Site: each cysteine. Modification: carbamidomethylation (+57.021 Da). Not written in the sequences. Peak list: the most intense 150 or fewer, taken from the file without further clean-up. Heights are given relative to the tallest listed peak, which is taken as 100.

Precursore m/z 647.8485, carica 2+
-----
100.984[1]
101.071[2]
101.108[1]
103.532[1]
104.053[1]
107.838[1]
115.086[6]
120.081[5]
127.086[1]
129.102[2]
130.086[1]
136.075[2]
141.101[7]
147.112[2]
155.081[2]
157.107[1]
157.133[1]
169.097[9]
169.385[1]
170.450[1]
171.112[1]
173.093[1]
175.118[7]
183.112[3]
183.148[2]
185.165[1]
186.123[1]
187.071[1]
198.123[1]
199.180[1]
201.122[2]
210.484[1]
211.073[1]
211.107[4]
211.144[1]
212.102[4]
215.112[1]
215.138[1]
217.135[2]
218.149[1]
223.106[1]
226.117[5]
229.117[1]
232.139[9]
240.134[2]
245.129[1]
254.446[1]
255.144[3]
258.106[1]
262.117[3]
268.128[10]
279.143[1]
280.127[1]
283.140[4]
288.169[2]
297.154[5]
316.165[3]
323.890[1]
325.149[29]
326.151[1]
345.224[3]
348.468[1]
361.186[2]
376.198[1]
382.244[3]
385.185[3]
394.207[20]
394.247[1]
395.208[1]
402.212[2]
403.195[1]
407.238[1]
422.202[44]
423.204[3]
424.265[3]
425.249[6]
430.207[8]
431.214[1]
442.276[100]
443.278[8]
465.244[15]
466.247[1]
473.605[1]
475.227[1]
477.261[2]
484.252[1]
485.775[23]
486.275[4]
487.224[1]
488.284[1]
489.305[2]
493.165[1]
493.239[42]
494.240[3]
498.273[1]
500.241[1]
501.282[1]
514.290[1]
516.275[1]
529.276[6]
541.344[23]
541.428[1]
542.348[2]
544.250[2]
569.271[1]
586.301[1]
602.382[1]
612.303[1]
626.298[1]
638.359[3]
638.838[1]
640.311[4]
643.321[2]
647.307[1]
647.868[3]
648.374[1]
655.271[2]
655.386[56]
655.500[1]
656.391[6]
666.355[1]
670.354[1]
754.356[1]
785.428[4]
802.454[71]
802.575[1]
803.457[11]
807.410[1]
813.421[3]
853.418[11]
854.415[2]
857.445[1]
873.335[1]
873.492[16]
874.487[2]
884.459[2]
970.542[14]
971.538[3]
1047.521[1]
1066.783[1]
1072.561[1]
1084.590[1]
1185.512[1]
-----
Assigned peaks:
* 442.276 = y4
* 802.454 = y7
* 655.386 = y6
* 422.202 = b5
* 493.239 = b6
* 325.149 = b4
* 541.344 = y5
* 485.775 = y9^2+
* 394.207 = a5
* 873.492 = y8
* 465.244 = a6
* 970.542 = y9
* 803.457 = y7 13C
* 853.418 = b9
* 268.128 = b3
* 169.097 = int. PA
* 232.139 = y2
* 443.278 = y4 13C
* 430.207 = int. PAFN
* 141.101 = int. PA-28
* 175.118 = y1
* 656.391 = y6 13C
* 425.249 = y4-17
* 529.276 = int. PAFNV
* 120.081 = imm. F
* 297.154 = a4
* 226.117 = int. GPA
* 212.102 = int. GGP
* 211.107 = b2
* 640.311 = b7
* 785.428 = y7-17
* 486.275 = y9^2+ 13C
* 283.140 = int. GGPA
* 316.165 = int. PAF
* 494.240 = b6 13C
* 183.112 = a2
* 638.359 = y6-17
* 971.538 = y9 13C
* 262.117 = int. FN
* 345.224 = y3
* 424.265 = y4-18
* 423.204 = b5 13C
* 477.261 = y9-17^2+
* 874.487 = y8 13C
* 361.186 = int. FNV
* 240.134 = a3
* 155.081 = int. GP
* 854.415 = b9 13C
* 101.071 = imm. Q
* 183.148 = int. PL-28
* 542.348 = y5 13C
* 466.247 = a6 13C
* 1084.590 = y11
* 514.290 = y10^2+
* 475.227 = b6-18
* 215.112 = y2-17
* 754.356 = b8
* 171.112 = int. LG
* 211.144 = int. PL
* 395.208 = a5 13C
* 638.838 = prec-18^2+
* 157.107 = y1-18
* 127.086 = int. GP-28
* 431.214 = int. PAFN 13C
* 326.151 = b4 13C
Top hit: (pyro)-QVGGPAFNVPLGR - near certain, 99%
Modifications: cyclisation to pyroglutamate on the N-terminus
Monoisotopic mass: 1293.6830 Da
Matched intensity: 86%
Protein match: peroxidase (AXG93_1847s1510, A0A176VIS0)
Residues: 274-286
Taxon: Marchantia polymorpha

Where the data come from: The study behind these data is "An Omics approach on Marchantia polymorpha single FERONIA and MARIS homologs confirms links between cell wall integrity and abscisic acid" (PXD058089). Origin (species): Marchantia polymorpha. Experimental condition: run type: fraction series; material: thallus with rhizoids; pooled conditions: Tak-1, Tak-2, Mpfer-1, Mpmri-1; extract: strong cation exchange fractionation; fraction: SCX fraction 5. The proteins underwent trypsin digestion. The instrument in this experiment was Q Exactive Plus; ions were fragmented by HCD.